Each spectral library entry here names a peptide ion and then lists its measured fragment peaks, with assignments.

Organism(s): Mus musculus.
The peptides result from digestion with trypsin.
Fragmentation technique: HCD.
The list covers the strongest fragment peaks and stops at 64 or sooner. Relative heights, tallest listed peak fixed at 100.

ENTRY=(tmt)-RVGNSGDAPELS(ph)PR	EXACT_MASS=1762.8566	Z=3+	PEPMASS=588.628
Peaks
458.248 ... 100 <b7^2>
555.969 ... 51 <p-H3PO4^3>
272.172 ... 36 <y2>
915.487 ... 29 <b7>
680.374 ... 28 <y6-H3PO4>
175.119 ... 23 <y1>
606.814 ... 22 <b10^2>
493.766 ... 19 <b8^2>
454.278 ... 18 <y4-H3PO4>
898.457 ... 15 <b7-NH3>
751.412 ... 13 <y7-H3PO4>
340.691 ... 12 <y6-H3PO4^2>
583.322 ... 12 <y5-H3PO4>
482.596 ... 11
358.225 ... 7
755.893 ... 6
986.520 ... 6 <b8>
199.108 ... 6 <internal PE-CO>
422.255 ... 6
227.103 ... 5 <internal PE>
468.316 ... 5 <b2-NH3>
866.436 ... 5 <y8-H3PO4>
354.703 ... 5
969.491 ... 5 <b8-NH3>
255.146 ... 4 <y2-NH3>
195.076 ... 4
592.818 ... 4
112.088 ... 4 <immonium R-NH3>
449.243 ... 4 <b7-H2O^2>
639.379 ... 4 <b4-NH3>
199.653 ... 4
113.072 ... 3
Conf.: confident, 99%

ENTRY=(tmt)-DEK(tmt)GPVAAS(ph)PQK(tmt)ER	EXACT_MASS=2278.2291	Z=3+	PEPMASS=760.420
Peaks
727.760 ... 100 <p-H3PO4^3>
733.763 ... 25
443.770 ... 19 <y5^2>
230.171 ... 14 <whole tag>
722.084 ... 10
578.343 ... 9 <b7^2>
1012.070 ... 9
175.120 ... 9 <y1>
613.029 ... 8
886.527 ... 8 <y5>
345.198 ... 7 <b1>
542.823 ... 6 <b6^2>
528.829 ... 6
713.750 ... 4
707.749 ... 4
1295.738 ... 3 <b9-H3PO4>
1022.582 ... 3
444.766 ... 3 <b4^2>
639.018 ... 3
1005.069 ... 3
474.241 ... 3 <b2>
1003.563 ... 3
1026.577 ... 3
173.150 ... 3
116.071 ... 3
1350.755 ... 2
675.386 ... 2
110.072 ... 2
863.407 ... 2
112.087 ... 2 <immonium R-NH3>
Conf.: confident, 99%

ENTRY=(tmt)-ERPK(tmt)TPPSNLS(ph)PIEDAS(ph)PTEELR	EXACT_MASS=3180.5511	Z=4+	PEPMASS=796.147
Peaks
573.011 ... 100
549.992 ... 44
582.343 ... 34
744.390 ... 32 <y6>
824.484 ... 31 <b11-H3PO4^2>
733.431 ... 29 <b9^2>
567.337 ... 24
1128.519 ... 23 <y10-H3PO4>
884.449 ... 23 <y8-H3PO4>
611.040 ... 22
701.395 ... 20
999.477 ... 18 <y9-H3PO4>
102.056 ... 17 <immonium E>
610.706 ... 17
288.204 ... 15 <y2>
183.150 ... 15
175.120 ... 15 <y1>
750.413 ... 13
620.373 ... 12
489.290 ... 12 <b9^3>
663.052 ... 11
167.082 ... 11
813.411 ... 10
1110.512 ... 10
620.037 ... 10
647.337 ... 9 <y5>
230.171 ... 9 <whole tag>
133.086 ... 8
407.209 ... 8 <y7-H3PO4^2>
895.483 ... 8
280.166 ... 7
417.246 ... 7 <y3>
561.660 ... 7
248.181 ... 7
873.011 ... 6 <b12-H3PO4^2>
442.729 ... 6 <y8-H3PO4^2>
517.655 ... 6
605.030 ... 6
676.411 ... 6 <b8^2>
1241.606 ... 6 <y11-H3PO4>
110.072 ... 6
748.415 ... 6
372.698 ... 5 <y6^2>
556.329 ... 5
195.077 ... 5
719.433 ... 5
742.905 ... 5
577.000 ... 5
582.010 ... 5
190.071 ... 5
815.969 ... 5
546.290 ... 4 <y4>
724.919 ... 4 <b9-NH3^2>
727.389 ... 4
789.971 ... 4 <b10^2>
567.005 ... 4
527.326 ... 4 <b5-NH3^2>
1122.109 ... 4
211.144 ... 4
576.670 ... 4
929.548 ... 4 <b13-H3PO4^2>
535.841 ... 4 <b5^2>
994.068 ... 4 <b14-H3PO4^2>
558.336 ... 4
Conf.: confident, 99%

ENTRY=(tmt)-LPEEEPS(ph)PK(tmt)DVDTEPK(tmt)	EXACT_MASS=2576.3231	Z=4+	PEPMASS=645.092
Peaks
473.330 ... 100 <y2>
230.171 ... 63 <whole tag>
343.255 ... 52 <b1>
376.277 ... 40 <y1>
102.056 ... 30 <immonium E>
237.169 ... 26 <y2^2>
698.395 ... 25 <b4>
315.260 ... 23 <a1>
827.436 ... 21 <b5>
569.351 ... 19 <b3>
667.363 ... 13
799.442 ... 11 <a5>
417.703 ... 10
167.082 ... 9
881.455 ... 8
227.104 ... 7 <internal PE>
670.399 ... 7 <a4>
133.087 ... 7
334.185 ... 7
703.422 ... 6 <y4>
265.059 ... 6 <internal PS(ph)>
792.943 ... 5
110.072 ... 5
784.442 ... 5 <internal PK(tmt)DVD>
792.439 ... 5
356.146 ... 4 <internal PEE>
541.356 ... 4 <a3>
199.072 ... 4 <internal DT-H2O>
781.928 ... 4 <b10-H3PO4^2>
173.150 ... 4
187.108 ... 4 <internal DV-CO>
552.336 ... 4
889.480 ... 4
386.260 ... 3
766.432 ... 3
241.082 ... 3
248.181 ... 3
176.160 ... 3
602.373 ... 3 <y3>
818.448 ... 3 <y5>
743.929 ... 3 <y9^2>
993.511 ... 3 <b7-H3PO4>
186.153 ... 3
199.108 ... 3 <internal PE-CO>
369.723 ... 3
330.271 ... 3
485.189 ... 3 <internal PEEE>
964.495 ... 3
736.420 ... 3
215.103 ... 3 <internal DV>
392.724 ... 3
285.676 ... 3
188.160 ... 3
313.244 ... 3
203.103 ... 3
195.077 ... 3
177.113 ... 3
738.437 ... 3
584.361 ... 3 <y3-H2O>
217.082 ... 2 <internal DT>
418.751 ... 2
453.238 ... 2
360.189 ... 2
950.513 ... 2
Conf.: confident, 99%

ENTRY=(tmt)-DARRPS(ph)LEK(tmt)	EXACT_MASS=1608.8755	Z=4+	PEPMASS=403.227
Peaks
345.198 ... 100 <b1>
389.911 ... 72
273.213 ... 55
376.277 ... 51 <y1>
230.171 ... 35 <whole tag>
395.915 ... 31
439.248 ... 28
505.322 ... 28 <y2>
275.665 ... 26
487.310 ... 20 <y2-H2O>
309.697 ... 15
102.056 ... 15 <immonium E>
356.210 ... 14 <b4-NH3^2>
343.712 ... 13
481.792 ... 11
383.236 ... 11
405.734 ... 10
618.404 ... 10 <y3>
447.761 ... 9 <b6-H3PO4^2>
378.733 ... 8 <p-H3PO4^4>
533.295 ... 8
244.158 ... 7 <y2-H2O^2>
448.253 ... 5
298.843 ... 5
414.738 ... 5
239.096 ... 4
221.056 ... 4
367.219 ... 4
495.791 ... 4
258.186 ... 4
270.672 ... 4
342.211 ... 4
343.072 ... 4
422.574 ... 4 <y8^3>
211.119 ... 3
318.211 ... 3
226.044 ... 3
275.835 ... 3 <b5^3>
434.255 ... 3
315.244 ... 3
271.153 ... 3
490.796 ... 3
286.674 ... 3 <b3^2>
812.350 ... 3
687.421 ... 3 <y4-H3PO4>
646.381 ... 3
413.251 ... 3 <b5^2>
321.530 ... 3
344.193 ... 3
380.580 ... 3
506.302 ... 3
115.087 ... 3
241.154 ... 3
176.160 ... 3
385.556 ... 3
111.553 ... 2
Conf.: confident, 99%